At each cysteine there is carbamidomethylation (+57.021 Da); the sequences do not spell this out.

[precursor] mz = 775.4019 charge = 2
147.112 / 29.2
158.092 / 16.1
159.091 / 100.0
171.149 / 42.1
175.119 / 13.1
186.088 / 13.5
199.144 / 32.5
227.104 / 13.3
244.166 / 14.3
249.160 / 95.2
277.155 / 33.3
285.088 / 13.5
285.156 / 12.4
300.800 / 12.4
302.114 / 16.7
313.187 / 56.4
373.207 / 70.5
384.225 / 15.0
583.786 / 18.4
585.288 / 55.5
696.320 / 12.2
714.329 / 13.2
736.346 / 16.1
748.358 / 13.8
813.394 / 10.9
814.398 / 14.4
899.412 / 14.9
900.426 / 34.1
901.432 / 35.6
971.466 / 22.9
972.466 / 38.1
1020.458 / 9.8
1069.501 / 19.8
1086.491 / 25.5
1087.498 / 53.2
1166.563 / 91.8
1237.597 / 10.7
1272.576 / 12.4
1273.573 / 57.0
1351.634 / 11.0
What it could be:
1. VVNAPGLYCSGWVK: 0.90
Modifications: only the fixed ones
Molecular formula: C71H108N18O19S
Precursor mass error: +8.6 ppm
Protein match: NADPH:adrenodoxin oxidoreductase, mitochondrial (Fdxr, P56522)
Residues: 390-403
Protein's organism: Rattus norvegicus
Stretches of unproven order: G6-L7, C9-V13
Peak assignments: imm. W (159.091); y10 (1166.563); b3 (313.187); a2 (171.149); b2 (199.144); y1 (147.112); y9 (1069.501); y10(2+) (583.786); y6 (736.346); b4 (384.225); y7 (899.412); int(VNA) (285.156); y12 (1351.634); y11 (1237.597)
Probable second peptide in the scan: YLWDASVEPDPEK, 2+, precursor 774.86. Ions: b2 (277.155); y3 (373.207); y5 (585.288); y6 (714.329); y7 (813.394); y8 (900.426); y9 (971.466); y10 (1086.491); y11 (1272.576); b11 (1273.573)

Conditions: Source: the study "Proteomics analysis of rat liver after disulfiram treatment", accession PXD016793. Organism(s): Rattus norvegicus. The sample: strain: Sprague-Dawley; material: liver; treatment: disulfiram; dose: 100 mg/kg body weight; medium: standard diet; time: 12 weeks. Protease used: trypsin. Acquired on Q Exactive with HCD.